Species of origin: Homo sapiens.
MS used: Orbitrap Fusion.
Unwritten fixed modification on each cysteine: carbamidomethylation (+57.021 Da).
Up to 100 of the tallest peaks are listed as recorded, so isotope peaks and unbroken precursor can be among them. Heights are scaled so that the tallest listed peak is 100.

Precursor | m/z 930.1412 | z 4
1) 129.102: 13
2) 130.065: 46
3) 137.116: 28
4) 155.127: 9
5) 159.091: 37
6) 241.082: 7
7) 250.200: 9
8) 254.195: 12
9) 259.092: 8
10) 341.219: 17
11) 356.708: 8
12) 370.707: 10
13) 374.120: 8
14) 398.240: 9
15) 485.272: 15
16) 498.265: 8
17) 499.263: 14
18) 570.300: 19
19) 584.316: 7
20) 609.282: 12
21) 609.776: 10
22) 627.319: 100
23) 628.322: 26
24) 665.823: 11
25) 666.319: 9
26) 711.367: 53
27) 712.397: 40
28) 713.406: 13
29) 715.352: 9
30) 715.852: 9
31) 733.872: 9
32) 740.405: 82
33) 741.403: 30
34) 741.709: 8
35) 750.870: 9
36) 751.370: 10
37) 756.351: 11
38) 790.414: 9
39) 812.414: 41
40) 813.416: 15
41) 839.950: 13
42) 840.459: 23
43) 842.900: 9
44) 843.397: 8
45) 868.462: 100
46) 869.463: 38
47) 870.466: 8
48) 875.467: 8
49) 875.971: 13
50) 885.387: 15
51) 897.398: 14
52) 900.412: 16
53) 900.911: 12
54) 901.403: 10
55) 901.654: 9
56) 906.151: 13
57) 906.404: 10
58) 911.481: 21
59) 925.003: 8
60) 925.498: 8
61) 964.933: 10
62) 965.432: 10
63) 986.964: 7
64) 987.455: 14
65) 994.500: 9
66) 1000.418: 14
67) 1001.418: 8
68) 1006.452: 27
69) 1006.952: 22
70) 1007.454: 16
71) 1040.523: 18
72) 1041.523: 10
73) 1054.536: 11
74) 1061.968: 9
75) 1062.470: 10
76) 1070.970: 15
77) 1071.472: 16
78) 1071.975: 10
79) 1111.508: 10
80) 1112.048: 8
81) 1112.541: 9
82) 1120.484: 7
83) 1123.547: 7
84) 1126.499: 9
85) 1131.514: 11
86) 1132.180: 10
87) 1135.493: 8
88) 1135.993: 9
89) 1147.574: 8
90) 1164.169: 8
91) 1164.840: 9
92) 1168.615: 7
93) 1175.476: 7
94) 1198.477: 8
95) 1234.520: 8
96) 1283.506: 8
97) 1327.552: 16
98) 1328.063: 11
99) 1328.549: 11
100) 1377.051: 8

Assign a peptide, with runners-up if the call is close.
AREAAAGIQWS[Phospho]EEET[Phospho]EDEEEEKEVTPESGPPK - confident, 99%

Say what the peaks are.
129.102  y1-H2O
159.091  Imm-W
241.082  int(EE-H2O)
259.092  int(EE)
341.219  y3
370.707  b8++
374.120  int(EDE)
398.240  y4
485.272  y5
499.263  b5
570.300  b6
627.319  b7
628.322  b7 M+1
711.367  y7
740.405  b8
741.403  b8 M+1
812.414  y8
813.416  y8 M+1
840.459  a9
842.900  y15++
843.397  y15++ M+1
868.462  b9
869.463  b9 M+1
870.466  b9 M+2
900.412  y16++
900.911  y16++ M+1
901.403  y16++ M+2
911.481  y9
964.933  y17++
965.432  y17++ M+1
1006.452  y18-H3PO4++
1006.952  y18-H3PO4++ M+1
1007.454  y18-H3PO4++ M+2
1040.523  y10
1041.523  y10 M+1
1054.536  b10
1070.970  y19-H3PO4++
1071.472  y19-H3PO4++ M+1
1071.975  y19-H3PO4++ M+2
1135.493  y20-H3PO4++
1135.993  y20-H3PO4++ M+1
1168.615  y11
1175.476  y20-H2O++
1283.506  y22-H3PO4++

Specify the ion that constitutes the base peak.
The ion b9 gives the peak at m/z 868.462; it corresponds to the first 9 residues (AREAAAGIQ), charge 1+.